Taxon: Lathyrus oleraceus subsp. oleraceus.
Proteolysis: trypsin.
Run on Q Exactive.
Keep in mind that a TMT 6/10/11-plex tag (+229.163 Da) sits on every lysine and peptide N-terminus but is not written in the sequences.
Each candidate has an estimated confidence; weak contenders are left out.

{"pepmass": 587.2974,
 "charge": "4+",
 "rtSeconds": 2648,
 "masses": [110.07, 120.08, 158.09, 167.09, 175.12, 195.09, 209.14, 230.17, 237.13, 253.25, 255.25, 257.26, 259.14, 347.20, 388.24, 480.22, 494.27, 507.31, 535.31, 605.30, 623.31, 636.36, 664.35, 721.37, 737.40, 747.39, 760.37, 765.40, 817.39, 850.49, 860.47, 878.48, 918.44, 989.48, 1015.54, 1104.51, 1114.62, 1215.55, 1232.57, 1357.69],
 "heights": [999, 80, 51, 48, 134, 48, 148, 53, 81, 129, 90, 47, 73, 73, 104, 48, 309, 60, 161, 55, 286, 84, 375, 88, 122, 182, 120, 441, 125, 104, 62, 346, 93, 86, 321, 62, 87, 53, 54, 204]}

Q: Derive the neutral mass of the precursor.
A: 2345.160 Da, obtained as 4 × (m/z − 1.00728).

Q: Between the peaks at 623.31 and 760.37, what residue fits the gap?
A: The residue mass of histidine (H) is 137.06, which matches the gap of 137.06.

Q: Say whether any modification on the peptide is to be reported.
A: The answer is no.

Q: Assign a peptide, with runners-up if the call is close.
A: GTFETIHVQDATGHEFATR
Confidence in the match: 0.99
Other possibilities: nothing close

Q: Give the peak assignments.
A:
m/z 110.07: imm. H
m/z 120.08: imm. F
m/z 158.09: y1-NH3
m/z 167.09: GH-CO internal
m/z 175.12: y1
m/z 195.09: GH internal
m/z 209.14: HV-CO internal
m/z 230.17: tag ion
m/z 237.13: HV internal
m/z 259.14: y2-NH3
m/z 347.20: y3
m/z 388.24: b2
m/z 480.22: HVQD internal
m/z 494.27: y4
m/z 507.31: a3
m/z 535.31: b3
m/z 605.30: y5-H2O
m/z 623.31: y5
m/z 636.36: a4
m/z 664.35: b4
m/z 737.40: a5
m/z 747.39: b5-H2O
m/z 760.37: y6
m/z 765.40: b5
m/z 817.39: y7
m/z 850.49: a6
m/z 860.47: b6-H2O
m/z 878.48: b6
m/z 918.44: y8
m/z 989.48: y9
m/z 1015.54: b7
m/z 1104.51: y10
m/z 1114.62: b8
m/z 1215.55: y11-NH3
m/z 1232.57: y11
m/z 1357.69: b10

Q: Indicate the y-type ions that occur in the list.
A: y1, y3, y4, y5, y6, y7, y8, y9, y10 and y11.

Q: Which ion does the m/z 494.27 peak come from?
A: The peak at m/z 494.27 is the ion y4, which here means the last 4 residues (FATR), charge 1+.